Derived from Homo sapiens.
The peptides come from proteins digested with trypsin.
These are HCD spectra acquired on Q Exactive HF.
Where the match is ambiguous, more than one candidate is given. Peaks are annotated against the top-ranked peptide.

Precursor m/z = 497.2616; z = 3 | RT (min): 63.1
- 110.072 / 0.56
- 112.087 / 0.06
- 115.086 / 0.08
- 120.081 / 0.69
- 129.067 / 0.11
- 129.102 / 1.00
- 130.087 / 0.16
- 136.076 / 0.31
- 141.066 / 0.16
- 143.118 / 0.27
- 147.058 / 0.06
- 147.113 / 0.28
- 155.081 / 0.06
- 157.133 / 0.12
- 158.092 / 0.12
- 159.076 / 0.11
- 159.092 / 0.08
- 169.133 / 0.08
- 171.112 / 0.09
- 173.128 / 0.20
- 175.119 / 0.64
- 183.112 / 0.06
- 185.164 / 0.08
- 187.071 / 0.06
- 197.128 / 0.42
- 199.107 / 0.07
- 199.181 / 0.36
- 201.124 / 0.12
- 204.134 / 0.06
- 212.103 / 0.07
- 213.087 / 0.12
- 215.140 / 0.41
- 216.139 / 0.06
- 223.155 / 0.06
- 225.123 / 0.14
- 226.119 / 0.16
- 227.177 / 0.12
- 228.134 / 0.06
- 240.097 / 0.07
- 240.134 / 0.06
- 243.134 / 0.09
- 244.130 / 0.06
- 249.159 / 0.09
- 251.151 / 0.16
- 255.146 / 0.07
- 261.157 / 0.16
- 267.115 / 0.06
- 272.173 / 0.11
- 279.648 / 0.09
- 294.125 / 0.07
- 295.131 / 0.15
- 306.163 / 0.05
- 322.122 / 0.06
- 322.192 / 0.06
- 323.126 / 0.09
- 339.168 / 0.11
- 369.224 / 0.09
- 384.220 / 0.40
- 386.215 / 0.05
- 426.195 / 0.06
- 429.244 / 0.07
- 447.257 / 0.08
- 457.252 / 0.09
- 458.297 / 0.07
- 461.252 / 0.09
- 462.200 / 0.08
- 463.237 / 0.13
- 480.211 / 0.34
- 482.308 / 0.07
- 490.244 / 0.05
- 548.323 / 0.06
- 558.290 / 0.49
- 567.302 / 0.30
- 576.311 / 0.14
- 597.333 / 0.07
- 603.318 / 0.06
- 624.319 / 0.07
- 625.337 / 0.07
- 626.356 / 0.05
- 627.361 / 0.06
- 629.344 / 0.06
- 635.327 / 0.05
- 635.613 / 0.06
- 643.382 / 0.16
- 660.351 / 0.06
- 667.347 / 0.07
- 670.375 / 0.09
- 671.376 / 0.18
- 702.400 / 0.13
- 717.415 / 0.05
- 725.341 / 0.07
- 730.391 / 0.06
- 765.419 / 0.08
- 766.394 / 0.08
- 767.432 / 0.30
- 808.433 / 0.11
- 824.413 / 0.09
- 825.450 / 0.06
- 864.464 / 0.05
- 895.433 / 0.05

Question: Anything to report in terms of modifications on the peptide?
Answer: No modification to report.

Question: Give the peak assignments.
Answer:
147.113	y1 +K
261.157	y2 +N
558.290	y5 +PAE
279.648	y5^2+
671.376	y6 +L
808.433	y7 +H
567.302	y10^2+ +PDL
624.319	y11^2+ +N
243.134	b2 +EL
129.102	y1-18
130.087	y1-17
244.130	y2-17
225.123	b2-18
339.168	b3-18
215.140	a2
576.311	PDLHL internal
110.072	immonium H

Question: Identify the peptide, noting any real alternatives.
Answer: ELNPDLHLPAENK (confidence 0.99)

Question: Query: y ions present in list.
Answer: y1, y2, y5, y6, y7, y10 and y11.

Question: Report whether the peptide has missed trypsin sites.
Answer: Zero missed sites.

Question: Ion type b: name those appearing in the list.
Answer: b2.